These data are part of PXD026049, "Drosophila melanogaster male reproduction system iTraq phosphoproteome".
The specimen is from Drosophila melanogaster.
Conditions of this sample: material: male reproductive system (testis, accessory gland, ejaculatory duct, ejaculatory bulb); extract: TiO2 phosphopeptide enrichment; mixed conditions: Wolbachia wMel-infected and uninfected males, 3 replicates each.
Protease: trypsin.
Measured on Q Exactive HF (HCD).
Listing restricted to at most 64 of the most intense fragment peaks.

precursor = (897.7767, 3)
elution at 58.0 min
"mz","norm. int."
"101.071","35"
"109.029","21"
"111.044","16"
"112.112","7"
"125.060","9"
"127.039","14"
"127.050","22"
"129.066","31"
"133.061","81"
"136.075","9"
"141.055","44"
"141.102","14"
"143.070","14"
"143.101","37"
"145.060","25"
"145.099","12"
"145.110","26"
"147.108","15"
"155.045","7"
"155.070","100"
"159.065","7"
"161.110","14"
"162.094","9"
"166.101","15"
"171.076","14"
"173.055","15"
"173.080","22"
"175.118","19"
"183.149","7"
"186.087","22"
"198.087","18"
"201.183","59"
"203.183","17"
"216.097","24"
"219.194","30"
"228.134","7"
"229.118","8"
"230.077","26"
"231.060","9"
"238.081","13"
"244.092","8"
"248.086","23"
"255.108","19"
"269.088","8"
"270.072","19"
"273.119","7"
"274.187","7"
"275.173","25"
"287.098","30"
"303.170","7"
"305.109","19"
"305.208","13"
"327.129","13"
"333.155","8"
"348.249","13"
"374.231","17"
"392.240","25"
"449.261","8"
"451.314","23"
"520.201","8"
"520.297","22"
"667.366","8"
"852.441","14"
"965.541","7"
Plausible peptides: {"(itraq8)-SGAFGQIFRPDNFVFGQSGAGNN": "90%"}
PTMs: an iTRAQ 8-plex tag on the N-terminus; Molecular formula: C113[13C]7H175N34[15N]O36; Theoretical neutral mass: 2690.3144 Da; Mass error: -2.3 ppm; Share of listed intensity explained: 21%; Bonds covered: 6 of 22; Organism: Drosophila melanogaster; Observed mass: 2690.308 Da; Stretches of unproven order: G5-Q6, I7-N22
Fragment ions: 101.071: imm(Q) | 133.061: y1 | 230.077: y2-17 | 287.098: y3-17 | 305.208: tag ion | 392.240: b1 | 449.261: b2 | 520.297: b3 | 667.366: b4 | 852.441: b6